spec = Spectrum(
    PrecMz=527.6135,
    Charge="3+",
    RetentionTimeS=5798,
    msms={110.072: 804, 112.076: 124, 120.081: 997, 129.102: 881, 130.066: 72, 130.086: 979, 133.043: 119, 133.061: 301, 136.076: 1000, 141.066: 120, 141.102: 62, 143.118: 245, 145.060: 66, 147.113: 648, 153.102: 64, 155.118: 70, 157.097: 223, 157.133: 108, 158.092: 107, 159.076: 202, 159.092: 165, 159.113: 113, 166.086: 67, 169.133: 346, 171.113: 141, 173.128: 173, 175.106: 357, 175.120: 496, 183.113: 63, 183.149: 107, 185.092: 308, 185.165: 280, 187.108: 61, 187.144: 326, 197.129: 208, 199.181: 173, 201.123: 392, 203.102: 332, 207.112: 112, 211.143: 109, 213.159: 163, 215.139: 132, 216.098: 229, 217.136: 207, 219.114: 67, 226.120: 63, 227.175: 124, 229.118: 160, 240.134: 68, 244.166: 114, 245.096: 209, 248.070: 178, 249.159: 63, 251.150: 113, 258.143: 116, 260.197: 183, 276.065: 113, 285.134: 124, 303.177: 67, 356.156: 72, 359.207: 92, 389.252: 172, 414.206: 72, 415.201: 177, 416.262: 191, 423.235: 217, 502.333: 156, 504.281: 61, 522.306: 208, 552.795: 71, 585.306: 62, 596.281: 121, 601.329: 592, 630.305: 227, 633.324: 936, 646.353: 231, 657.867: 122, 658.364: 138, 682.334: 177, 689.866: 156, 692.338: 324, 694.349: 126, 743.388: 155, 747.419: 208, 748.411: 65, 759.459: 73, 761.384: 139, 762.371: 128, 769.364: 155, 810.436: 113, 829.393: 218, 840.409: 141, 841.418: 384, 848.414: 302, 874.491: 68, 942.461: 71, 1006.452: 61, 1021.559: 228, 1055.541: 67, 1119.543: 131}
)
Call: TTLPM(ox)FDKEELLK
Reliability: firm
Close rivals: nothing close
Modified residues: oxidation on M5
Precursor error: +1.2 ppm
Share of listed intensity explained: 34%
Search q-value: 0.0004
Protein: Branched-chain-amino-acid aminotransferase, cytosolic (Bcat1, P24288)
Protein positions: 127-139
Protein's organism: Mus musculus
Precursor neutral mass: 1579.819 Da
Marked peaks: 120.081 [immonium F], 129.102 [y1-H2O], 130.086 [y1-NH3], 147.113 [y1], 175.106 [a2], 185.092 [b2-H2O], 187.144 [y3²⁺], 203.102 [b2], 260.197 [y2], 601.329 [y10-CH4SO²⁺], 633.324 [y10²⁺], 657.867 [y11-CH4SO²⁺], 658.364 [y11-CH4SO²⁺ 13C], 689.866 [y11²⁺], 759.459 [y6], 874.491 [y7], 1021.559 [y8]

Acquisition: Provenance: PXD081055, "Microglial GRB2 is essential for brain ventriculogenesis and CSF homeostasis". The sample originates from Mus musculus. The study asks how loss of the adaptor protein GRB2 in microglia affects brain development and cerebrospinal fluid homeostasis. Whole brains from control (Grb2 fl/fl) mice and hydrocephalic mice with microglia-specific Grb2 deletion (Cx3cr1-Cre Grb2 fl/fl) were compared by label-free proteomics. The sample: material: whole brain; genotype: wild type (Grb2 fl/fl control). Enzymatic digestion was performed using trypsin. Note that the data were acquired on Q Exactive Plus with HCD fragmentation.